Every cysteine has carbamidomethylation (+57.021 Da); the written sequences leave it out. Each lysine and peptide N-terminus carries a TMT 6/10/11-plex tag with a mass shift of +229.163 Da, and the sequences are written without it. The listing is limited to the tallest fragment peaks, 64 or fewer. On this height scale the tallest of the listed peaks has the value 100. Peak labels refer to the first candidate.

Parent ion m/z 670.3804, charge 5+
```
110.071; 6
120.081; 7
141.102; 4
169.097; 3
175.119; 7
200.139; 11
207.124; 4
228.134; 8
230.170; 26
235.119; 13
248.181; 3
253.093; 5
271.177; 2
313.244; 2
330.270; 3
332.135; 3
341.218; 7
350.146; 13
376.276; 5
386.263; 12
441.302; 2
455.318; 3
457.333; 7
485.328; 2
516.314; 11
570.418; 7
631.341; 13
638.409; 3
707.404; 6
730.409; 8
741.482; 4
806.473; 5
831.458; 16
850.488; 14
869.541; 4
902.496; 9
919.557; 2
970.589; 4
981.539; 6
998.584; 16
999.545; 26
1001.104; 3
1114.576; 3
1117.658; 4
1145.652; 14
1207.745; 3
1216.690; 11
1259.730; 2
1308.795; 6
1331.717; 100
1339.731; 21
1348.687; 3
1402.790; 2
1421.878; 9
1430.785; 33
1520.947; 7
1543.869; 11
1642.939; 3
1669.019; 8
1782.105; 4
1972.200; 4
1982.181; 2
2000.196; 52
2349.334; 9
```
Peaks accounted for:
1331.717 b9+
2000.196 b13+
1430.785 b10+
999.545 y9+
230.170 whole tag
998.584 b6+
831.458 y7+
1145.652 b7+
631.341 y5+
350.146 internal-PHD
235.119 internal-PH
1543.869 b11+
516.314 y4+
1216.690 b8+
2349.334 b16+
902.496 y8+
730.409 y6+
457.333 internal-VK
175.119 y1+
570.418 internal-IVK
120.081 Imm-F
707.404 internal-KPHD
110.071 Imm-H
253.093 internal-HD
207.124 internal-PH-CO
1972.200 a13+
970.589 a6+
741.482 b4+
141.102 internal-PA-CO
1117.658 b15++
869.541 b5+
1642.939 b12+
455.318 internal-KP
169.097 internal-PA
1348.687 y12+
1114.576 y10+
1402.790 a10+
271.177 y2-NH3+
1982.181 b13-H2O+
Top hit: RLLEQEFADVIVKPHDPATVDEVLR
Probability correct: 99%
PTMs: only the fixed ones | Elemental formula: C145[13C]8H249N37[15N]2O44 | Calculated mass: 3346.8655 Da | Bond coverage: 18 of 24 | Protein's organism: Homo sapiens | Order taken from the database: R1-E4, P14-H15, E22-L24

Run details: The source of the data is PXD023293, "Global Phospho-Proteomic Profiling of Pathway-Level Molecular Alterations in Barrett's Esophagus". The sample under study is from Homo sapiens. Experimental condition: material: esophageal biopsy; multiplexed: Barrett's esophagus, paired adjacent normal and non-Barrett's control biopsies. Enzymatic digestion was performed using trypsin. The instrument was Q Exactive HF-X. Where isotope peaks gave a fragment's charge, it was converted to its singly charged m/z.